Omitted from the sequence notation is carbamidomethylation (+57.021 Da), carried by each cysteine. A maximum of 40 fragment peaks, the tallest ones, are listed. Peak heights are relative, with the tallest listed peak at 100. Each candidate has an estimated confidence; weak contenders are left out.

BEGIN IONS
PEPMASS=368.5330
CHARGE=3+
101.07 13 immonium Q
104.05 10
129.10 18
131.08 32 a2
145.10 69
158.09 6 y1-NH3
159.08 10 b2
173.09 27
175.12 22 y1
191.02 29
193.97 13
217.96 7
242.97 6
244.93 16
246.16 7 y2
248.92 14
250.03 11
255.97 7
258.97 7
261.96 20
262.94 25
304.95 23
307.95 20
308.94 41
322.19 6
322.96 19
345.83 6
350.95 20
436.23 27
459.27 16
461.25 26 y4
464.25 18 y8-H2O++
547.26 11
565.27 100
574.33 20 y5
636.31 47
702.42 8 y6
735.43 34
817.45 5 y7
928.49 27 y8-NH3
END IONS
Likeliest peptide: SAQDKLSQAR, 0.99
PTMs: none | Elemental formula: C44H78N16O17 | Calculated monoisotopic mass: 1102.5731 Da | Precursor mass error: +3.7 ppm | Share of listed intensity explained: 23% | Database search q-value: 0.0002 | Precursor neutral mass: 1102.577 Da | Order taken from the database: S1-A2, S7-Q8

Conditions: The proteins had been digested by trypsin. These are deconvoluted peaks, so an ion of higher charge, the precursor included, can appear at its 1+ m/z.